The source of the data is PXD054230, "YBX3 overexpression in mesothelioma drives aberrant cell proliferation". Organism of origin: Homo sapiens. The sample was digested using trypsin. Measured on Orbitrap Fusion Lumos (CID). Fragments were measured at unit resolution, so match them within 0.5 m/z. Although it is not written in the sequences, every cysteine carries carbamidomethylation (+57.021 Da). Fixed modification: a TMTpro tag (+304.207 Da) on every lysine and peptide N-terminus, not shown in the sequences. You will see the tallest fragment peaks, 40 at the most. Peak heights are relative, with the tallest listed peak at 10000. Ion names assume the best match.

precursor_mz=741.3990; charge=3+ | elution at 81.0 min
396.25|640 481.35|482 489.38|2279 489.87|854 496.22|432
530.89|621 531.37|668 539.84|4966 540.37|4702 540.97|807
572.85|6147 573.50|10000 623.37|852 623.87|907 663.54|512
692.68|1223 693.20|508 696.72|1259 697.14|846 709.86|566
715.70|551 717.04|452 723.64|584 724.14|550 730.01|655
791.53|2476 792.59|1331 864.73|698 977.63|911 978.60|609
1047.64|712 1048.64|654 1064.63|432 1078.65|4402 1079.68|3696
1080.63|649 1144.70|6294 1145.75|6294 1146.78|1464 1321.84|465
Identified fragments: 489.38 b6++; 496.22 y4; 539.84 b7++; 572.85 y10++; 623.37 y11++; 663.54 b4; 791.53 b5; 792.59 b5 iso1; 977.63 b6; 978.60 b6 iso1; 1047.64 y9; 1078.65 b7; 1079.68 b7 iso1; 1144.70 y10
Likeliest peptide: SLSAQWTPPNVQLTGYR
Confidence in the match: 90%
Precursor error: -2.9 ppm
Cleavages seen: 6 of 16
Organism: Homo sapiens
Observed mass: 2221.175 Da
Cleavage: one end was not made by the enzyme